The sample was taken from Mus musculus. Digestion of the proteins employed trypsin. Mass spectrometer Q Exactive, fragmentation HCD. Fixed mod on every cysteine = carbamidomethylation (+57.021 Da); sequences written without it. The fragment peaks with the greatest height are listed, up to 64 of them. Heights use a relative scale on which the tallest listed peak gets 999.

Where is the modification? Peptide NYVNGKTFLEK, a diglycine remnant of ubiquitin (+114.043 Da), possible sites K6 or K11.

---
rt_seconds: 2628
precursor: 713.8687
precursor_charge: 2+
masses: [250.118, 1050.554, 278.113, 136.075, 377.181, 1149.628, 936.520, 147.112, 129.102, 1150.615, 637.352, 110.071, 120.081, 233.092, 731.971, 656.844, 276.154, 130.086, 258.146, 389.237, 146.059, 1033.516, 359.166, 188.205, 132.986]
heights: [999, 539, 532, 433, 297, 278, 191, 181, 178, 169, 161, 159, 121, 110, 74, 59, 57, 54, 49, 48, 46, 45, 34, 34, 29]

The site is K6, that is, NYVNGK(+114.04)TFLEK. The modification must be on K6, not on K11, to fit y1 at 147.112, y2 at 276.154 and y5 at 637.352.

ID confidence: confident, 99%
Assigned peaks: imm(F) (120.081), y1-18 (129.102), y1-17 (130.086), imm(Y) (136.075), y1 (147.112), a2 (250.118), y2-18 (258.146), y2 (276.154), b2 (278.113), b3-18 (359.166), b3 (377.181), y3 (389.237), y5 (637.352), y10^2 (656.844), y7 (936.520), y8-17 (1033.516), y8 (1050.554), y9 (1149.628)